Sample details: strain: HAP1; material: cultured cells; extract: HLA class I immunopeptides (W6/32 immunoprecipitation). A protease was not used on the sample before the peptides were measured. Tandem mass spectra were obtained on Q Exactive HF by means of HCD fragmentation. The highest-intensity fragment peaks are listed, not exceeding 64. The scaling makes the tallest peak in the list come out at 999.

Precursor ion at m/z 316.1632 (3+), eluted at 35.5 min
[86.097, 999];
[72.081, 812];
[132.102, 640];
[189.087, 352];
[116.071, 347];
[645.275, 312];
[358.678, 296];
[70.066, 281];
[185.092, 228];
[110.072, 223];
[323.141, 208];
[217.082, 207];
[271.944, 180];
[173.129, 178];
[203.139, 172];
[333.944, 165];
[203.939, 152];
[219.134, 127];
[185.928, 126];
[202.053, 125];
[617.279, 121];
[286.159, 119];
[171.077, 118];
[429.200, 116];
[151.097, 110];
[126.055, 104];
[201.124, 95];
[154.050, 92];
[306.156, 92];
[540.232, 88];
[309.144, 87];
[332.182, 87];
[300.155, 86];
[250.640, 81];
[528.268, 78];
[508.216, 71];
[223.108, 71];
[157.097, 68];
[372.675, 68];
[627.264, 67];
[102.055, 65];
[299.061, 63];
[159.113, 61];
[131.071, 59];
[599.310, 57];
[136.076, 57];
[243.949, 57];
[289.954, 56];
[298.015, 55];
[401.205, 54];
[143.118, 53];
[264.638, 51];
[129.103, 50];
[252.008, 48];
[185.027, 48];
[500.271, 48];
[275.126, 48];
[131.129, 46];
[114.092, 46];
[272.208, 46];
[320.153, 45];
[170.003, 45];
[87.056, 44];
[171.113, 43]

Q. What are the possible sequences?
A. SEGPHHVAL (prob. 90%); else LGIDTEDAI (prob. 5%)
The evidence is split between these peptides.

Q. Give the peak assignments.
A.
m/z 132.10: y1
m/z 203.14: y2
m/z 217.08: b2
m/z 508.22: b5
m/z 645.28: b6
m/z 323.14: b6^2
m/z 372.68: b7^2
m/z 114.09: y1-H2O
m/z 627.26: b6-H2O
m/z 189.09: a2
m/z 617.28: a6
m/z 143.12: int VA-CO
m/z 171.11: int VA
m/z 275.13: int HH
m/z 429.20: int GPHH
m/z 70.07: immonium P
m/z 72.08: immonium V
m/z 86.10: immonium L/I
m/z 102.06: immonium E
m/z 110.07: immonium H

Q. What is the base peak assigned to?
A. At m/z 86.097 the ion is immonium L/I, which denotes the immonium ion of leucine or isoleucine.